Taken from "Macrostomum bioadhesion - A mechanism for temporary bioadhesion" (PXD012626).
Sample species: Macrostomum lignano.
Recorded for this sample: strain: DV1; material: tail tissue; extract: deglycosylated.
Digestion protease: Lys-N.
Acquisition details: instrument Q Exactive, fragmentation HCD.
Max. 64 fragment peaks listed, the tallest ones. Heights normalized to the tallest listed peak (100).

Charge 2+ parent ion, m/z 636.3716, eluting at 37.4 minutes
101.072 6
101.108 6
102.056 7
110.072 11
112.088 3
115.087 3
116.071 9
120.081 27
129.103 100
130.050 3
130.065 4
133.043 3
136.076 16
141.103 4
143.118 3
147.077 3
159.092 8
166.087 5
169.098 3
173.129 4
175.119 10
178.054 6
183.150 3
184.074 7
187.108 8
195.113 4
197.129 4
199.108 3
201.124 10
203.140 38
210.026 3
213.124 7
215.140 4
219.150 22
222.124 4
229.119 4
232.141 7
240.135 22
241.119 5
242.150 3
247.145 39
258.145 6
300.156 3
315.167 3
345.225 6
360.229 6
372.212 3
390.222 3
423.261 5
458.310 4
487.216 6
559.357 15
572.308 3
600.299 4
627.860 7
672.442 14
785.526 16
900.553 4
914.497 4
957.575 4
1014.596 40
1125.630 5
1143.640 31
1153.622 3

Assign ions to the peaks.
175.119: y1 +R, 232.141: y2 +G, 345.225: y3 +I, 458.310: y4 +I, 559.357: y5 +T, 672.442: y6 +I, 785.526: y7 +I, 900.553: y8 +D, 957.575: y9 +G, 1014.596: y10 +G, 1143.640: y11 +E, 258.145: b2 +KE, 315.167: b3 +G, 487.216: b5 +GD, 600.299: b6 +I, 1125.630: y11-H2O, 240.135: b2-H2O, 241.119: b2-NH3, 101.108: a1, 572.308: a6, 627.860: p-NH3++, 102.056: immonium E, 112.088: immonium R-NH3

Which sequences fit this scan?
KEGGDIITIIGR - near certain, 99%

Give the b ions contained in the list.
b2, b3, b5 and b6.

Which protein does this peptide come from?
K Homology domain-containing protein (BOX15_Mlig028018g2, A0A267FWT4), residues 766 to 777; the same sequence is also encoded elsewhere (other genes: 5).

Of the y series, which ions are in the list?
y1, y2, y3, y4, y5, y6, y7, y8, y9, y10 and y11.